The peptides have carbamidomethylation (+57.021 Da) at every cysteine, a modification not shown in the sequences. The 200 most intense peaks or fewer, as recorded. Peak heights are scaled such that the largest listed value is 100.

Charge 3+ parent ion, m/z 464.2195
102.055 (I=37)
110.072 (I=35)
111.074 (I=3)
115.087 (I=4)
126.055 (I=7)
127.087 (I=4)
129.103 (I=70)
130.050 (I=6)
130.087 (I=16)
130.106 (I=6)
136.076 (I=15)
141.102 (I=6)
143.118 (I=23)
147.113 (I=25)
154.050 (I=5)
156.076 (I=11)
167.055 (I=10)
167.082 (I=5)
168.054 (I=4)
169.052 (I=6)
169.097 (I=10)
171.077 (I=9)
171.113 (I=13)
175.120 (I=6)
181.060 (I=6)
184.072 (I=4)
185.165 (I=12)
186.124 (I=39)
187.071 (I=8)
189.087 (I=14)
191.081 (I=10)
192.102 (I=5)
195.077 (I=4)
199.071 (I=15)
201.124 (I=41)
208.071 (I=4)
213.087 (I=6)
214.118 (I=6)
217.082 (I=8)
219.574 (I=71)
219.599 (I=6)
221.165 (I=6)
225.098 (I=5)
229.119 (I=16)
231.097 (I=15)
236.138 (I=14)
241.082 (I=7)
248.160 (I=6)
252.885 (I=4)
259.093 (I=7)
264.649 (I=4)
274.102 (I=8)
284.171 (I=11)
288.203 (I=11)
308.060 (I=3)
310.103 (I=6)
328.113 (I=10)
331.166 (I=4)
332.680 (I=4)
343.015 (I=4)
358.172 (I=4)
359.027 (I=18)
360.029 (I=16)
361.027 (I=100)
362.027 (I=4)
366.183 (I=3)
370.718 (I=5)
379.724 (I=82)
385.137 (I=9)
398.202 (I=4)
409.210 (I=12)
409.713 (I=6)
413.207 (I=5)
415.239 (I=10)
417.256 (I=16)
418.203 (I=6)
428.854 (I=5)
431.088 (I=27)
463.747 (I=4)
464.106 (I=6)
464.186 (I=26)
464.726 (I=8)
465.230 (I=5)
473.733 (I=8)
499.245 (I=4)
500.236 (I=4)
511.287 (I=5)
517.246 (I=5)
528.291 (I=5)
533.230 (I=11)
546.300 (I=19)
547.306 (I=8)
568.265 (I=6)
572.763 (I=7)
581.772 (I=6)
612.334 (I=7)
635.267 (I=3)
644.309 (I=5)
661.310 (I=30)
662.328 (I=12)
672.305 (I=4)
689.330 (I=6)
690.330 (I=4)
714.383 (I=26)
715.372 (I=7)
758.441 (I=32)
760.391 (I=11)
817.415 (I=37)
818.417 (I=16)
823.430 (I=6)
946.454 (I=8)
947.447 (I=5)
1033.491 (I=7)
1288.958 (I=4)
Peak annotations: 102.055 E immonium, 129.103 y1-H2O, 130.087 y1-NH3, 130.106 y1-H2O iso1, 147.113 y1, 201.124 a2, 229.119 b2, 264.649 y4-H2O²⁺, 331.166 y5²⁺, 409.210 y7²⁺, 409.713 y7²⁺ iso1, 417.256 y3, 473.733 y8²⁺, 517.246 y9²⁺, 528.291 y4-H2O, 546.300 y4, 547.306 y4 iso1, 572.763 y10-H2O²⁺, 581.772 y10²⁺, 644.309 y5-NH3, 760.391 y6, 817.415 y7, 818.417 y7 iso1, 946.454 y8, 1033.491 y9
Sequences that fit:
- VEESEGVDENRK [99%]
Modifications: none; Molecular formula: C55H91N17O25; Calculated mass: 1389.6372 Da; Share of listed intensity explained: 27%; Bond coverage: 9 of 11; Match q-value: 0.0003; Source protein: Copper-transporting ATPase (PF3D7_0904900, Q8I3A0); Order not fixed by the main ion series: V1-E2, N10-R11

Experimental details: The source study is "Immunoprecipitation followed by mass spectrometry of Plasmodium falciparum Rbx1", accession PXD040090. The sample was obtained from Plasmodium falciparum 3D7. Experimental condition: genotype: episomal PfRbx1-myc expression; treatment: Myc-Trap immunoprecipitation; extract: anti-Myc immunoprecipitate eluate. Protein cleavage by trypsin. The instrument was Q Exactive HF, and the fragmentation method was HCD.